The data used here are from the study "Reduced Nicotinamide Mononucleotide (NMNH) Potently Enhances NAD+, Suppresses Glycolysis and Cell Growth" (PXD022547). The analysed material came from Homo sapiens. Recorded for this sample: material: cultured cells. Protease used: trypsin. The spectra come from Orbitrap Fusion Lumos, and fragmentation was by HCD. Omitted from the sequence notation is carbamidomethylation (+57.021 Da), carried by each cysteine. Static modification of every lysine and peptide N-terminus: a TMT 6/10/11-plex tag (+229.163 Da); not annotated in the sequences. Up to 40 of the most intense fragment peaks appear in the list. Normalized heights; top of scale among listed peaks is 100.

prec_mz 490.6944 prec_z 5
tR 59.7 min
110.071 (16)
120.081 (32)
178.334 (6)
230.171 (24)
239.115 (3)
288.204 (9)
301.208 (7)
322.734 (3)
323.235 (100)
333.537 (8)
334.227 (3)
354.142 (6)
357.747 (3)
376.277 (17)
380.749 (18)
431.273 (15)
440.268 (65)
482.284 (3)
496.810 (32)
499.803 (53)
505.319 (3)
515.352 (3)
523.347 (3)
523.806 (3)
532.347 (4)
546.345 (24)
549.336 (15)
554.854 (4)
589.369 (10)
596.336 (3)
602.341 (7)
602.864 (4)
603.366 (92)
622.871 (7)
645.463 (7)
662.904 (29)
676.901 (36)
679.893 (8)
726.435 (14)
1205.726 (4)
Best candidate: APIRPDIVNFVHTN[+0.9840]LRK (confidence 99%)
Modifications: deamidation on N14
Elemental formula: C106[13C]8H187N29[15N]2O28
Explained intensity: 87%
Bond coverage: 12 of 16
Species: Homo sapiens
Order not fixed by the main ion series: P2-R4, P5-D6, L15-R16
Fragment annotation: {"y1": 376.28, "y3": 645.46, "y3^2": 323.24, "y4^2": 380.75, "y5^2": 431.27, "y6^2": 499.80, "y6^3": 333.54, "y7^2": 549.34, "y8^2": 622.87, "y9^2": 679.89, "b1": 301.21, "b4^2": 334.23, "b6^2": 440.27, "b7^2": 496.81, "b8^2": 546.35, "b9": 1205.73, "b9^2": 603.37, "b10^2": 676.90, "b11^2": 726.44, "b14^3": 602.34, "y2-17": 515.35, "HT internal": 239.12, "HTN[+0.9840] internal": 354.14, "H immonium": 110.07, "F immonium": 120.08, "cleaved tag": 230.17}